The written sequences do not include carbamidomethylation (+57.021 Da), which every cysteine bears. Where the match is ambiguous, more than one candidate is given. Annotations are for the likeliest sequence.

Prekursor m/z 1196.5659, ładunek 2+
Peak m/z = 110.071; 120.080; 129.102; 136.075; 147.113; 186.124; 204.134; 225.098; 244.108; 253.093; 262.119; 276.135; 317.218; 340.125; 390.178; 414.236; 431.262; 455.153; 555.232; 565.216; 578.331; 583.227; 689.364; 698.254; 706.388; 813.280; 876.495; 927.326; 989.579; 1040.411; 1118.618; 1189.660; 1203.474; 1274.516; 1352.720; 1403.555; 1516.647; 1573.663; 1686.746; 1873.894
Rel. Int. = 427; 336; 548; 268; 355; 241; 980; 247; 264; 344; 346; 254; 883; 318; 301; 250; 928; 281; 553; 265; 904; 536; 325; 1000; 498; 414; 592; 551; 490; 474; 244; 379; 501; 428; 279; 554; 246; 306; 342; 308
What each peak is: y1 +K = 147.11, y2 +G = 204.13, y3 +L = 317.22, y4 +N = 431.26, y5 +F = 578.33, y6 +Q = 706.39, y8 +GL = 876.50, y9 +L = 989.58, y10 +E = 1118.62, y11 +A = 1189.66, y12 +Y = 1352.72, b2 +GW = 244.11, b5 +DSH = 583.23, b6 +D = 698.25, b7 +N(deam) = 813.28, b8 +N = 927.33, b9 +L = 1040.41, b10 +Y = 1203.47, b11 +A = 1274.52, b12 +E = 1403.56, b13 +L = 1516.65, b14 +G = 1573.66, b15 +L = 1686.75, y1-H2O = 129.10, y2-H2O = 186.12, y4-NH3 = 414.24, y6-NH3 = 689.36, b5-H2O = 565.22, a5 = 555.23, internal SH = 225.10, internal HD = 253.09, internal FN = 262.12, internal QF = 276.14, internal DSH = 340.13, internal QFN = 390.18, internal DSHD = 455.15, immonium H = 110.07, immonium F = 120.08, immonium Y = 136.08
Sequences that fit:
1) GWDSHDN(deam)NLYAELGLQFNLGK [strong, 95%]
2) GWDSHDNN(deam)LYAELGLQFNLGK [very weak, 5%]
The peaks do not settle the modification site.
Molecular formula: C107H154N28O35
Calculated monoisotopic mass: 2391.1131 Da
Mass error: +1.7 ppm
Share of listed intensity explained: 98%
Bonds covered: 17 of 20
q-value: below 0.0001
Observed mass: 2391.117 Da
Stretches of unproven order: G1-W2, D3-H5

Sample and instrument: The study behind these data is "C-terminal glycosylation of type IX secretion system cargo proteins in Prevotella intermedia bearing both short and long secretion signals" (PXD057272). The sample derives from Prevotella intermedia ATCC 25611 = DSM 20706. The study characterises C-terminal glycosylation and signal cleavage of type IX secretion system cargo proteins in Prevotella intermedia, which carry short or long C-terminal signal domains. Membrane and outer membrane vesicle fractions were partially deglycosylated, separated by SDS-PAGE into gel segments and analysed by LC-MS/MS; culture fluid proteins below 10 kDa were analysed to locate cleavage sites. Experimental condition: strain: ATCC 25611; medium: brain-heart infusion and tryptic soy broth with hemin, vitamin K and cysteine; time: 24 h growth. Enzymatic digestion was performed using trypsin. Instrument of acquisition: Orbitrap Fusion Lumos.